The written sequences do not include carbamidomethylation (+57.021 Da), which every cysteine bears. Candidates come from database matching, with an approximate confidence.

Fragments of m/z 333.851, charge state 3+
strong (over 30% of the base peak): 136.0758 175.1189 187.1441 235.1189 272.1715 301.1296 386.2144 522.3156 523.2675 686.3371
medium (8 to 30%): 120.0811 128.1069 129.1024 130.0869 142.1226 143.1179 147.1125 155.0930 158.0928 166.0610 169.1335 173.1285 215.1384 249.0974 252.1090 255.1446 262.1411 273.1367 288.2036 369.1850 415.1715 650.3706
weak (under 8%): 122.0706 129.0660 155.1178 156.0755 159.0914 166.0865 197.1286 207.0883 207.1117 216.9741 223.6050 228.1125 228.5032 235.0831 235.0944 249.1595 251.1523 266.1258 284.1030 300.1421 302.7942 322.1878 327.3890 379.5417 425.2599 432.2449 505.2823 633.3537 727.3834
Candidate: VTIYHNPR (confidence 99%)
Formula: C45H70N14O12
Calculated mass: 998.5298 Da
Intensity explained: 35%
Bond coverage: 5 of 7
Observed mass: 998.531 Da
Order not fixed by the main ion series: V1-I3
Interpreted peaks:
136.0758: imm Y
158.0928: y1-NH3
173.1285: a2
175.1189: y1
255.1446: y2-NH3
262.1411: y4^2
272.1715: y2
369.1850: y3-NH3
386.2144: y3
415.1715: YHN internal
686.3371: y5

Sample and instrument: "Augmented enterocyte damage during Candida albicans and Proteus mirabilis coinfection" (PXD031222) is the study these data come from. Organisms in this study: Candida albicans and Proteus mirabilis HI4320. Experimental condition: strain: HI4320; medium: KBM cell culture medium; treatment: none (unconditioned medium); time: 5 h. Enzymatic digestion was performed using trypsin. The mass spectrometer used for acquisition was Q Exactive HF.